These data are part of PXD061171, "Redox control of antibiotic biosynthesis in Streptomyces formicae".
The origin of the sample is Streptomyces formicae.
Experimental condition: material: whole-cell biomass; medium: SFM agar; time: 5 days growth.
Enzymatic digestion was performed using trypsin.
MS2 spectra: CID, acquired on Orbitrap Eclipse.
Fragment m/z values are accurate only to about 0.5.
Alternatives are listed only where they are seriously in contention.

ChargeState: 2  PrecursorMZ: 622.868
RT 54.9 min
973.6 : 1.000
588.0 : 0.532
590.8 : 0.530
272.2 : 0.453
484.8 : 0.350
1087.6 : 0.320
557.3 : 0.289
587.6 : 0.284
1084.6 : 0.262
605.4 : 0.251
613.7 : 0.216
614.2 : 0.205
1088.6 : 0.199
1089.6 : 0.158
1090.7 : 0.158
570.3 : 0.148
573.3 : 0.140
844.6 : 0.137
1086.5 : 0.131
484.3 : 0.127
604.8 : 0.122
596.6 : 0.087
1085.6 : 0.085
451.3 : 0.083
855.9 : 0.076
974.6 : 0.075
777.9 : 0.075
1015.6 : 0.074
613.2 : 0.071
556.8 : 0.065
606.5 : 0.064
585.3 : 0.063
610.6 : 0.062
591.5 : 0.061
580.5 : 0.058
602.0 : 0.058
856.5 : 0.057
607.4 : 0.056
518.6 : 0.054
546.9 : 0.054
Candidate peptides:
  (tmtpro)-GVQAALEPR: 0.90
PTMs: a TMTpro tag on the N-terminus | Molecular formula: C48[13C]7H94N14[15N]2O16 | Theoretical neutral mass: 1243.7209 Da | Matched intensity: 27% | Backbone bonds with an ion: 3 of 8 | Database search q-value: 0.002 | Source protein: Uncharacterized protein (KY5_1143c, A0A291Q353) | Protein positions: 1367-1375 | Order taken from the database: G1-A4, A5-L6, P8-R9
Marked peaks:
* 973.6 = b7
* 272.2 = y2
* 613.7 = precursor-H2O^2+
* 844.6 = b6
* 974.6 = b7 isotope
* 585.3 = y5